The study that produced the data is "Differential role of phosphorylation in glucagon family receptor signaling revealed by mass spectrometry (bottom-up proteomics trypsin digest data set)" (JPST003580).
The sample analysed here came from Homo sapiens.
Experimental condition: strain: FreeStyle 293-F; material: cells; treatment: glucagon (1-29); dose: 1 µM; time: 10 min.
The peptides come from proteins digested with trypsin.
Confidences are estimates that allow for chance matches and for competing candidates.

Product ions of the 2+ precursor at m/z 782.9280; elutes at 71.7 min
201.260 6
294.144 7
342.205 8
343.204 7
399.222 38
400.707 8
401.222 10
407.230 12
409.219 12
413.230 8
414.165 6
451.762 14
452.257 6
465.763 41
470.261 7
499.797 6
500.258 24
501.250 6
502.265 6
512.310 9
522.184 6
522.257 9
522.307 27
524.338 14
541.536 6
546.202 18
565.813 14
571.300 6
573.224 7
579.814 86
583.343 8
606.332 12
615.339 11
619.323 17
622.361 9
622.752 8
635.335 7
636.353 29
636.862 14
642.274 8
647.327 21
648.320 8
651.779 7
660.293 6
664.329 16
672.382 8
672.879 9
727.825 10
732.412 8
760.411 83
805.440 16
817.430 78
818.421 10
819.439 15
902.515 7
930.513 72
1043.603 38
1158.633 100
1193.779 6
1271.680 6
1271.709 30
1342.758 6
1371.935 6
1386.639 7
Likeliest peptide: RQGASFIGILDIAGF
How sure: 50%
Lower-ranked matches: RQGASFLGILDIAGF, probability 50%
Leucine and isoleucine cannot be told apart here.
Precursor neutral mass: 1563.841 Da
Fragment matches (first sequence):
* 1158.633 = b11
* 579.814 = b11(2+)
* 760.411 = b7
* 817.430 = b8
* 930.513 = b9
* 465.763 = b9(2+)
* 399.222 = int GILD
* 1043.603 = b10
* 1271.709 = b12
* 636.353 = b12(2+)
* 522.307 = b10(2+)
* 500.258 = b5
* 647.327 = b6
* 805.440 = y8
* 407.230 = y4
* 409.219 = b8(2+)
* 522.257 = y5
* 400.707 = b8-NH3(2+)
* 342.205 = int ILD
* 732.412 = a7
* 413.230 = b4
* 294.144 = y3
* 635.335 = y6
* 571.300 = b11-NH3(2+)
* 1342.758 = b13